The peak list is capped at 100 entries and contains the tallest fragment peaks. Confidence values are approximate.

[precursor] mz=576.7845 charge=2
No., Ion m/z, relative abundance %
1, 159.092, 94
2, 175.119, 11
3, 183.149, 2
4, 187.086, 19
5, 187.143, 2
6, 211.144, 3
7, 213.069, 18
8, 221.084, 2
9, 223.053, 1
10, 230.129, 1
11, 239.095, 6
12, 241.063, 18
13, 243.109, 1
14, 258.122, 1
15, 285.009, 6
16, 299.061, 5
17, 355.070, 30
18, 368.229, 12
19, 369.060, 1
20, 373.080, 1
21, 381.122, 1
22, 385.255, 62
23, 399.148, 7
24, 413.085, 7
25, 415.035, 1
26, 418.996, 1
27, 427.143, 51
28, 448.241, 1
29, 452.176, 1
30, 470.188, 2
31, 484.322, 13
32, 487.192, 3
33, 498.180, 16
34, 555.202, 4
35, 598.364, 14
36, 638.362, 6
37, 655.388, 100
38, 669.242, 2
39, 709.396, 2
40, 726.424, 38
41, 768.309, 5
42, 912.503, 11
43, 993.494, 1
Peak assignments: y1 +R at 175.119 | y3 +PI at 385.255 | y4 +V at 484.322 | y5 +N at 598.364 | y6 +G at 655.388 | y7 +A at 726.424 | y8 +W at 912.503 | b2 +C(+39.99)P at 241.063 | b3 +W at 427.143 | b4 +A at 498.180 | b5 +G at 555.202 | b6 +N at 669.242 | b7 +V at 768.309 | y3-NH3 at 368.229 | y6-NH3 at 638.362 | y7-NH3 at 709.396 | y8-NH3++ at 448.241 | b2-H2O at 223.053 | a2 at 213.069 | a3 at 399.148 | a4 at 470.188 | int PI-CO at 183.149 | int PI at 211.144 | int WA-CO at 230.129 | int AGN at 243.109 | int WA at 258.122 | immonium W at 159.092
Best candidate: C(+39.99)PWAGNVPIR
Certainty: 75%
Alternative assignments: -
Observed mass: 1151.554 Da

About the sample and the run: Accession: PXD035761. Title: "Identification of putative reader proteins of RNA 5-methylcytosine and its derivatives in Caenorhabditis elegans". Origin (species): Caenorhabditis elegans. The digesting enzyme was trypsin. Instrument: Q Exactive. The software merged each recognised isotope cluster into one peak at charge 1.